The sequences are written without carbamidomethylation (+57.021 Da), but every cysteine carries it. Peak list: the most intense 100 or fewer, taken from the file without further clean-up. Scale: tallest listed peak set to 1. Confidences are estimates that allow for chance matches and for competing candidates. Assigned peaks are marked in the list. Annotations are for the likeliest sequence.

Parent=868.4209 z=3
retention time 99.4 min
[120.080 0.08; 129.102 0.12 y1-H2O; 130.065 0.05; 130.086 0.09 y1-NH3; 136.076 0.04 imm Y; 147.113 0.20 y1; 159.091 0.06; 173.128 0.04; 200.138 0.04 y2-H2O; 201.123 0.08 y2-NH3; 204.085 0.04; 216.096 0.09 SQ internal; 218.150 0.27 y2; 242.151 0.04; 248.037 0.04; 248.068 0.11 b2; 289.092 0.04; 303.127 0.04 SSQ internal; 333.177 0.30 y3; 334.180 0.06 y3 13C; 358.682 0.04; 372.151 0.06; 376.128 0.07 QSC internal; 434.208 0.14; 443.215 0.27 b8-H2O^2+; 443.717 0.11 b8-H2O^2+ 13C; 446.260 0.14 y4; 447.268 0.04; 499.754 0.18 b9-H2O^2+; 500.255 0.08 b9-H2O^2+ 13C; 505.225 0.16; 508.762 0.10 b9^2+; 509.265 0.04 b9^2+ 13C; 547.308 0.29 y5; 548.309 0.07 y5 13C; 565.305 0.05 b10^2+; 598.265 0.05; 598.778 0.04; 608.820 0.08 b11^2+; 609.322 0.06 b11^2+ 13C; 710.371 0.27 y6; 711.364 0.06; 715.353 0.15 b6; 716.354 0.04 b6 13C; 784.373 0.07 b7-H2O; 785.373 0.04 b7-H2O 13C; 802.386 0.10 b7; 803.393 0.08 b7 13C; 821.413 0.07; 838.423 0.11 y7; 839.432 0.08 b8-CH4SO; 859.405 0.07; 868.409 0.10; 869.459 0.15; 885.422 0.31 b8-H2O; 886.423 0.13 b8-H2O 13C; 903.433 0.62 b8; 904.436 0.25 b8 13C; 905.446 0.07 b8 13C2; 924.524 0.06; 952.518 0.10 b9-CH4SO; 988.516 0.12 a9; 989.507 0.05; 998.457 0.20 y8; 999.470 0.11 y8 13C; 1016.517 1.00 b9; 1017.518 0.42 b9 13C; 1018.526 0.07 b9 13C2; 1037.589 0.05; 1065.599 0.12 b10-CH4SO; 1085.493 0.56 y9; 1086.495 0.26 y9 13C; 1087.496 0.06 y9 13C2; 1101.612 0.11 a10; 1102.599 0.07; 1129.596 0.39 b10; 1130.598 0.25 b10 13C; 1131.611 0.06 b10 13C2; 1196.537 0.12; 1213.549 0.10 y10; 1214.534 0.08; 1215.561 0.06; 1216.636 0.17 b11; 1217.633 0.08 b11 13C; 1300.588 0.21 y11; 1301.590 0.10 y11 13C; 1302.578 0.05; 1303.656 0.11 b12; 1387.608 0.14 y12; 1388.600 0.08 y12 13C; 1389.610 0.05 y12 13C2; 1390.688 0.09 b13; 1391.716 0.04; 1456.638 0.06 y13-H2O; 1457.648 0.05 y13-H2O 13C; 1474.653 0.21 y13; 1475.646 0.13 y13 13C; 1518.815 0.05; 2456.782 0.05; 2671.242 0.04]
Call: (carb)-GM(ox)TRPLSTLISSSQSCQYTLDAK (0.90)
Mods: carbamylation on the N-terminus and oxidation on M2; Chemical formula: C107H179N31O40S2; Protein's organism: Homo sapiens; Observed mass: 2602.241 Da; Order taken from the database: G1-M2, T3-L6

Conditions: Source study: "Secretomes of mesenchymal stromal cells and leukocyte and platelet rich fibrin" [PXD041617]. Species of origin: Homo sapiens. Conditions of this sample: material: L-PRF conditioned medium; extract: conditioned medium, 3 kDa ultrafiltration. Digestion was done with trypsin. Instrument and fragmentation method: LTQ Orbitrap Elite, HCD.